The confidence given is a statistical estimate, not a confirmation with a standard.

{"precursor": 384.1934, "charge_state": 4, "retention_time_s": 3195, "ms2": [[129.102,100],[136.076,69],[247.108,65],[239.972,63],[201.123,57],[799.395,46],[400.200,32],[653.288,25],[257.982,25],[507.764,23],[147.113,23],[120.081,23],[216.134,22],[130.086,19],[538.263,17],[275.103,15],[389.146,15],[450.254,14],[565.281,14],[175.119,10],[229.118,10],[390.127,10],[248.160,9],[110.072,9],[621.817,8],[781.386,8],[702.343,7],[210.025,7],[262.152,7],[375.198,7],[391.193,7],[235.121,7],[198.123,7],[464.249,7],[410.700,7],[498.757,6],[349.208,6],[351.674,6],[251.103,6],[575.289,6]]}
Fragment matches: 147.113 = y1, 248.160 = y2, 349.208 = y3, 450.254 = y4, 565.281 = y5, 702.343 = y6, 351.674 = y6^2, 799.395 = y7, 400.200 = y7^2, 464.249 = y8^2, 507.764 = y9^2, 621.817 = y11^2, 129.102 = y1-18, 130.086 = y1-17, 781.386 = y7-18, 391.193 = y7-18^2, 498.757 = y9-18^2, 275.103 = b2-17, 389.146 = b3-18, 390.127 = b3-17, 198.123 = int SK-18, 201.123 = int IS, 216.134 = int SK, 229.118 = int DI, 235.121 = int PH, 653.288 = int PHDTTT, 110.072 = H immonium, 136.076 = Y immonium
Suggested sequence: QYDISKPHDTTTK (prob. 99%)
Modifications: none
Monoisotopic mass: 1532.7471 Da
Error: -1.7 ppm
Backbone bonds with an ion: 10 of 12
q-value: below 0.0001
Order not fixed by the main ion series: Q1-Y2, D3-I4

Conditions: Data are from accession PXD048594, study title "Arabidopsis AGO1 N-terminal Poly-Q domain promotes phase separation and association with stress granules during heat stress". Sample species: Arabidopsis thaliana. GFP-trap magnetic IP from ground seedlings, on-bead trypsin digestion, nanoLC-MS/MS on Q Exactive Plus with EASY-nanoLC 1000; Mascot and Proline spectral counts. Conditions of this sample: material: seedlings, GFP immunoprecipitate. Cleavage enzyme: trypsin. Analysis was carried out on Q Exactive Plus.